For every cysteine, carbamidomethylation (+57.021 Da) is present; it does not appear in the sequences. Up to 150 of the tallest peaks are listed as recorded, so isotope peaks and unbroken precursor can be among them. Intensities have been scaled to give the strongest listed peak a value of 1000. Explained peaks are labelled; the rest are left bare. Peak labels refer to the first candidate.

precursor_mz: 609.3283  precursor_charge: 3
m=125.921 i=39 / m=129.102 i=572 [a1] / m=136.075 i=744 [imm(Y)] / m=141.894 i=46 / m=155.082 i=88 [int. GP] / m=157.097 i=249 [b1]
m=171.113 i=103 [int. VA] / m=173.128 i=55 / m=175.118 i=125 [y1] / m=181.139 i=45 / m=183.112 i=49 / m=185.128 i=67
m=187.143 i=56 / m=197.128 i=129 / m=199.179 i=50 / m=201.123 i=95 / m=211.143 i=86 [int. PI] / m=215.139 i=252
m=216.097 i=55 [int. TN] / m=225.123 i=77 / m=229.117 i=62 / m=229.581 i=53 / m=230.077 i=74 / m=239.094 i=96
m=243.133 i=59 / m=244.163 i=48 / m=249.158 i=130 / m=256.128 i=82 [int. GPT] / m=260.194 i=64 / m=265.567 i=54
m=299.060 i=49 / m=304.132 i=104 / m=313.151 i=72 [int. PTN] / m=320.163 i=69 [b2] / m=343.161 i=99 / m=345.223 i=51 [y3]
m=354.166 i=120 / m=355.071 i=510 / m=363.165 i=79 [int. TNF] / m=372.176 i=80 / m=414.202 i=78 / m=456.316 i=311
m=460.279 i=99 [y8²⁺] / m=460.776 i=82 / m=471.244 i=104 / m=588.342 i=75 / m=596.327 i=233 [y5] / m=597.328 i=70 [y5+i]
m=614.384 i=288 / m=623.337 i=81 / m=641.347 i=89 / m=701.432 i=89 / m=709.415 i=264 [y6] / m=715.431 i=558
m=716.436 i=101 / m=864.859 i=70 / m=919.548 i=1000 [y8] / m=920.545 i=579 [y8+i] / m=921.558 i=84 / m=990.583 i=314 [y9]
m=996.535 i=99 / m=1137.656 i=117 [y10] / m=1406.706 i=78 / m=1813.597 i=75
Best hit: (carb)-LYGPTNFAPIINHVAR (confidence 0.99)
Formula: C84H128N24O22; Calculated monoisotopic mass: 1824.9635 Da; Mass error: -0.2 ppm; Cleavages seen: 9 of 15; Source protein: Copine-1 (CPNE1, Q99829); Protein's organism: Homo sapiens; Order taken from the database: G3-N6, P9-I10, N12-H13, V14-A15

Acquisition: Taxon: Homo sapiens. Conditions of this sample: material: cultured cells; fraction: HILIC fraction 11. Proteins were digested with trypsin. The experiment used HCD for fragmentation.